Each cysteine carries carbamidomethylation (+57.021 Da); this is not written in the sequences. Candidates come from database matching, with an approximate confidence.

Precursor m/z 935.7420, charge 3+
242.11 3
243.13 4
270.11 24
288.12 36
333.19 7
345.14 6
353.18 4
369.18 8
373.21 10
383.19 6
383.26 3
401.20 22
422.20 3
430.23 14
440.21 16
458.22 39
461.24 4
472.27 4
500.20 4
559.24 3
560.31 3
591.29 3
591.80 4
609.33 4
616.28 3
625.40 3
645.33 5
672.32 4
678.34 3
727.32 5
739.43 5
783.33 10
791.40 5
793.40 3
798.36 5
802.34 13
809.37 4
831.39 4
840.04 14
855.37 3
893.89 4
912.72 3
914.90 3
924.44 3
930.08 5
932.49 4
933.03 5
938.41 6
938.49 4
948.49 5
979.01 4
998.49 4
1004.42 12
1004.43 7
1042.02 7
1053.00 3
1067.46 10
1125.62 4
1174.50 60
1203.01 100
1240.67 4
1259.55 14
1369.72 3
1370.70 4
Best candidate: ASELGPDGAGYIWEVCEGAHDEEWK (prob. 90%)
Modified residues: only the fixed ones; Elemental formula: C123H173N31O43S; Theoretical neutral mass: 2804.2024 Da; Explained intensity: 64%; Bond coverage: 6 of 24; Residues the ladder does not order: A1-E3, P6-G8, G10-E23, W24-K25
Peak annotations:
270.11 → b3-H2O
288.12 → b3
333.19 → y2
345.14 → y5-NH3^2+
373.21 → a4
383.19 → b4-H2O
401.20 → b4
430.23 → a5
440.21 → b5-H2O
458.22 → b5
727.32 → b8
798.36 → b9
840.04 → y22^3+
1004.43 → y16^2+
1174.50 → y20^2+
1203.01 → y21^2+
1259.55 → y22^2+

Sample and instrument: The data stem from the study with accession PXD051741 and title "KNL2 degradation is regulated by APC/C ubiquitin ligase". Source species: Arabidopsis thaliana. Conditions of this sample: extract: IgG bead affinity purification, in-gel tryptic digest. The proteins had been digested by trypsin. Instrument = maXis.